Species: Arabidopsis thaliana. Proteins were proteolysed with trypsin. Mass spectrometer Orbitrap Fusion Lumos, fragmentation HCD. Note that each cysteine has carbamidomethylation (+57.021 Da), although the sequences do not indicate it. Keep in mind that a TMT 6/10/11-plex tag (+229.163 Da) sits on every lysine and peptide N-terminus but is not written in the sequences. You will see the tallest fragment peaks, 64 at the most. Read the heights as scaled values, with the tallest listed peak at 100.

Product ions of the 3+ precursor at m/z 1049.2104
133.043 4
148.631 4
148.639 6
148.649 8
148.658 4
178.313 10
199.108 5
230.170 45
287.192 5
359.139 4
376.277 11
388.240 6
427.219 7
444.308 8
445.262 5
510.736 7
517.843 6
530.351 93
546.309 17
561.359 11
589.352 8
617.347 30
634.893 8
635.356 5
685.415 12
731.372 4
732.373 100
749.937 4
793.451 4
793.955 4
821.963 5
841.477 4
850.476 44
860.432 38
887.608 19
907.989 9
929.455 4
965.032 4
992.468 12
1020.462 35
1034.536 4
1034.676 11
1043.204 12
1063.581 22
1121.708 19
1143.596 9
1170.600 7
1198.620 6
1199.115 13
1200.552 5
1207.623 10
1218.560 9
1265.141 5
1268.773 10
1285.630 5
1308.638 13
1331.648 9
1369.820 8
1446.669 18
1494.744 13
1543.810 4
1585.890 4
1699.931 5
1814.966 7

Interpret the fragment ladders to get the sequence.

The 3+ precursor at m/z 1049.2104 corresponds to a neutral mass of 3144.609 Da.

y series, read from the C-terminus, starting from water plus a proton (19.018):
y1 376.277: +357.259 = K(+229.16)
y3 530.351: +154.074 = possibly G + P (order not shown)
y4 887.608: +357.257 = K(+229.16)
y5 1034.676: +147.068 = F
y6 1121.708: +87.032 = S
y7 1268.773: +147.065 = F
y8 1369.820: +101.047 = T
y10 1585.890: +216.070 = possibly D + T, or E + S (order not shown)
y 1699.931: +114.041 = possibly N, or G + G
y 1814.966: +115.035 = D
How far from the last y ion to MH+? 1330.65 = residues left unassigned

Start at 1.007 (a proton) and follow the b series from the N-terminus:
b1 287.192: +286.185 = G with the terminal +229.16
b2 388.240: +101.048 = T
b3 445.262: +57.022 = G
b4 546.309: +101.047 = T
b5 617.347: +71.038 = A
b6 732.373: +115.026 = possibly D
b7 860.432: +128.059 = Q
b8 1020.462: +160.030 = C(+57.02)
b10 1218.560: +198.098 = possibly P + T (order not shown)
b11 1331.648: +113.088 = L/I
b12 1446.669: +115.021 = D

The steps fix GTGTA[115.026]QC[198.098]LD[114.041][216.070]TFSFK[154.074]K, where a mass stands for residues that they leave open. Each L may be isoleucine.

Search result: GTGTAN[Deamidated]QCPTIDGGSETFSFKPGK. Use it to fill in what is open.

Gap 115.026 -> N[Deamidated] (115.027)
Gap 198.098 -> PT (198.100)
Gap 114.041 -> GG (114.043)
Gap 216.070 -> SE (216.075)
Gap 154.074 -> PG (154.074)
The whole peptide comes to 3144.601 Da, against 3144.609 measured.

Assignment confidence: almost certain, 99%
Peak assignments:
ion	m/z
y1	376.277
y3	530.351
y4	887.608
y4++	444.308
y5	1034.676
y5++	517.843
y6	1121.708
y6++	561.359
y7	1268.773
y7++	634.893
y8	1369.820
y8++	685.415
y9++	749.937
y10	1585.890
y10++	793.451
y11++	821.963
y12	1699.931
y12++	850.476
y13	1814.966
y13++	907.989
y16++	1063.581
y17++	1143.596
y18++	1207.623
y19++	1265.141
b1	287.192
b2	388.240
b3	445.262
b4	546.309
b5	617.347
b6	732.373
b7	860.432
b8	1020.462
b10	1218.560
b11	1331.648
b12	1446.669
b21++	1308.638
y12-H2O++	841.477
y18-H2O++	1198.620
y18-NH3++	1199.115
b10-H2O	1200.552
a5	589.352
a8	992.468
p-H2O+++	1043.204
internal-PT	199.108
internal-CPT	359.139
internal-PTID	427.219
C(cam) immonium	133.043
intact tag	230.170
y10++ 13C	793.955